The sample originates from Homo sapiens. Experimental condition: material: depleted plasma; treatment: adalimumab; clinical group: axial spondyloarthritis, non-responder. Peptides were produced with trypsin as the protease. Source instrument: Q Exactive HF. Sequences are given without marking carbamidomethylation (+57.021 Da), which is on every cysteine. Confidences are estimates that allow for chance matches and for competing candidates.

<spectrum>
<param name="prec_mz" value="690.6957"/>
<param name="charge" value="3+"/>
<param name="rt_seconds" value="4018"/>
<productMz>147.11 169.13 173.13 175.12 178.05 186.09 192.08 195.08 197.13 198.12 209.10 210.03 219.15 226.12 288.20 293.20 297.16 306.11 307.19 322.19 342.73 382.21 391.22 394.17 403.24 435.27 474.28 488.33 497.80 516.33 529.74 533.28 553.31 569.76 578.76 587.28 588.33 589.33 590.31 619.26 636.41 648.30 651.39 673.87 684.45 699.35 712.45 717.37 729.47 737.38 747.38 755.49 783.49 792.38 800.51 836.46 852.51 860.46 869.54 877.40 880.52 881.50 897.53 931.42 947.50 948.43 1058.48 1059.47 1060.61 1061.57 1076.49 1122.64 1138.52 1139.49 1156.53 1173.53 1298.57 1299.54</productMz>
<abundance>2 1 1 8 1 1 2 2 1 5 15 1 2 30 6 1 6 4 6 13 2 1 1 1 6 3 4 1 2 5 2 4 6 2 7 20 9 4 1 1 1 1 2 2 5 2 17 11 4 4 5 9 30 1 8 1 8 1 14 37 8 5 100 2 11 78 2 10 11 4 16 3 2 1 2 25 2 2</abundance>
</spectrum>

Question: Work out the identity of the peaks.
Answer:
mz,ion
175.12,y1 +R
288.20,y2 +L
474.28,y3 +W
717.37,y5 +EN
877.40,y6 +C
948.43,y7 +A
1076.49,y8 +Q
1173.53,y9 +P
587.28,y9(2+)
403.24,b3 +FVR
516.33,b4 +L
307.19,b5(2+) +P
712.45,b6 +V
783.49,b7 +A
897.53,b8 +N
497.80,b9(2+) +P
1122.64,b10 +Q
699.35,y5-18
931.42,y7-17
1058.48,y8-18
1059.47,y8-17
529.74,y8-18(2+)
1156.53,y9-17
578.76,y9-17(2+)
553.31,b10-17(2+)
219.15,a2
488.33,a4
684.45,a6
755.49,a7
169.13,int. PV-28
186.09,int. AN
197.13,int. PV
198.12,int. PQ-28
226.12,int. PQ
297.16,int. PQA
382.21,int. PVAN

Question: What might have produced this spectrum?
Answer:
1. FVRLPVANPQACENWLR - 99%